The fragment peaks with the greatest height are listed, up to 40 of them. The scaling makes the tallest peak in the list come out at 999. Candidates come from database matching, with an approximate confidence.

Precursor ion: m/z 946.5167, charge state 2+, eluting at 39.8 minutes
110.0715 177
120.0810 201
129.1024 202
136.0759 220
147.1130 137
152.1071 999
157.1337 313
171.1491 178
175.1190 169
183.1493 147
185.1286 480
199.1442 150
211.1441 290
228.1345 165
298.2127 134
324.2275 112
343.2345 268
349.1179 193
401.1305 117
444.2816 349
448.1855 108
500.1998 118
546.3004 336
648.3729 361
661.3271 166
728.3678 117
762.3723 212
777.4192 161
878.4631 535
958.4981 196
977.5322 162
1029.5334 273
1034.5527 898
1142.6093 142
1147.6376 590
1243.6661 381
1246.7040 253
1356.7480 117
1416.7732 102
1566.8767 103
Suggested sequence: ALLNSM[Oxidation]VIGVTEGFTK[Crotonyl]K, near certain
Mods: oxidation on M6 and crotonylation on K16
Chemical formula: C85H142N20O26S
Explained intensity: 55%
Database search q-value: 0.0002
Protein's organism: Escherichia coli
Stretches of unproven order: A1-L2, N4-M6, G13-F14
Matched peaks: 120.08 (immonium F), 129.10 (y1-H2O), 147.11 (y1), 157.13 (a2), 185.13 (b2), 228.13 (int(LN)), 298.21 (b3), 343.23 (y2), 349.12 (int(NSM[Oxidation])), 444.28 (y3), 448.19 (int(NSM[Oxidation]V)), 648.37 (y5), 728.37 (b7-NH3), 777.42 (y6), 878.46 (y7), 977.53 (y8), 1034.55 (y9), 1147.64 (y10), 1246.70 (y11), 1416.77 (y13-CH4SO)

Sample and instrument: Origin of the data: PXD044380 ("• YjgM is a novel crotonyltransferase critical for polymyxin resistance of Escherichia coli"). Sample organism: Escherichia coli. For digestion, trypsin was used. Instrument used: Q Exactive. Fragmentation used: HCD.